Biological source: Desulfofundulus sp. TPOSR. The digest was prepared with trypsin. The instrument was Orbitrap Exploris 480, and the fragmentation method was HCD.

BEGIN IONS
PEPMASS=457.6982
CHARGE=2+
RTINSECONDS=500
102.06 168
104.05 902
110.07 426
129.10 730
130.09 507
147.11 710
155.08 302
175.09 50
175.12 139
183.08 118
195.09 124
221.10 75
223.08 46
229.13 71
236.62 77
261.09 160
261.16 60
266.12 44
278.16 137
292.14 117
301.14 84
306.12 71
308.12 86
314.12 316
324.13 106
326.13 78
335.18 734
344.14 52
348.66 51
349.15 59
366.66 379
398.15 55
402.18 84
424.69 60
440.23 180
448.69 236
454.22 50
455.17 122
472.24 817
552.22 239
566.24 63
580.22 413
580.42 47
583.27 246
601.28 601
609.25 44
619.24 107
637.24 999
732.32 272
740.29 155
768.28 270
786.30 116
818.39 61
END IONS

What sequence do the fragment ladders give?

Precursor m/z 457.6982 at 2+ works out to 913.382 Da neutral mass.

In the y series, reading runs from the C-terminus and begins at water plus a proton (19.018):
y1 147.11: +128.09 = K
y2 278.16: +131.05 = M
y3 335.18: +57.02 = G
y4 472.24: +137.06 = H
y5 601.28: +129.04 = E
y6 732.32: +131.04 = M
Between the last y ion and the whole peptide (MH+): 182.07 = an open gap

For the b series, read from the N-terminus and start from a proton (1.007):
b? 183.08: +182.07 = an open gap
b? 314.12: +131.04 = M
b? 580.22: +266.10 = a gap (could be E + H, in either order)
b? 637.24: +57.02 = G
b? 768.28: +131.04 = M
(MH+ - H2O) less the final b ion: 128.10 = K

Putting the steps together: {182.07}MEHGMK. This is not a full sequence.

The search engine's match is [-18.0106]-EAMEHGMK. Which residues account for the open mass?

182.07 Da is [-18.0106]-EA, whose residues add up to 182.069.
Total: 913.379 Da calculated, 913.382 Da from the precursor.

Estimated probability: 90%
Identified fragments:
147.11,y1
278.16,y2
335.18,y3
472.24,y4
236.62,y4++
601.28,y5
301.14,y5++
732.32,y6
366.66,y6++
402.18,y7++
183.08,b2
314.12,b3
580.22,b5
637.24,b6
768.28,b7
129.10,y1-H2O
130.09,y1-NH3
454.22,y4-H2O
583.27,y5-H2O
292.14,y5-H2O++
619.24,b6-H2O
155.08,a2
552.22,a5
609.25,a6
740.29,a7
448.69,p-H2O++
195.09,int HG
261.09,int ME
306.12,int EHG-H2O
324.13,int EHG
326.13,int HGM
398.15,int MEH
455.17,int MEHG
102.06,imm(E)
104.05,imm(M)
110.07,imm(H)